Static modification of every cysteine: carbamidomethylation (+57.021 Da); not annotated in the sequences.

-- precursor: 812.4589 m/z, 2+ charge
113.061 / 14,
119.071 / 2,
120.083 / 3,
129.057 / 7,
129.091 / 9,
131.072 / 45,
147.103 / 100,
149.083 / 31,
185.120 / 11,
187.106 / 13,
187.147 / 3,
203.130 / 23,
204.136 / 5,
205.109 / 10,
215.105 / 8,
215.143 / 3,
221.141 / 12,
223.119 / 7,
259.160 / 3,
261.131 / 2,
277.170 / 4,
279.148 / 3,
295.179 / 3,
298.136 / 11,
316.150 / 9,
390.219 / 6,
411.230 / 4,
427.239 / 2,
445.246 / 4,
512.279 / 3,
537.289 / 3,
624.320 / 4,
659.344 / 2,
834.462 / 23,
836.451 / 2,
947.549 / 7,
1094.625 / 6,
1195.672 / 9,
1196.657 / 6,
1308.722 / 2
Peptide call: DVTLTFLPLSFWGK
Assignment confidence: 90%
Other possibilities: none close
Chemical formula: C80H118N16O20; Mass error: +19.9 ppm; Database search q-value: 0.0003; From protein: CD109 antigen (CD109, Q6YHK3); Taxon: Homo sapiens; Peptide ends: one end was not made by the enzyme
Assigned peaks: y2 204.136; y3 390.219; y4 537.289; y5 624.320; y7 834.462; y8 947.549; y9 1094.625; y10 1195.672; y11 1308.722; b2 215.105; b3 316.150; b3-H2O 298.136; b4-H2O 411.230; b5-H2O 512.279; b6-H2O 659.344; a2 187.106; Imm-F 120.083

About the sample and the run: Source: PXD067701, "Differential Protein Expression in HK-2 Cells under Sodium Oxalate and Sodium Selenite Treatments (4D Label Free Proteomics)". The sample originates from Homo sapiens. The peptides come from proteins digested with trypsin. These are HCD spectra acquired on Q Exactive.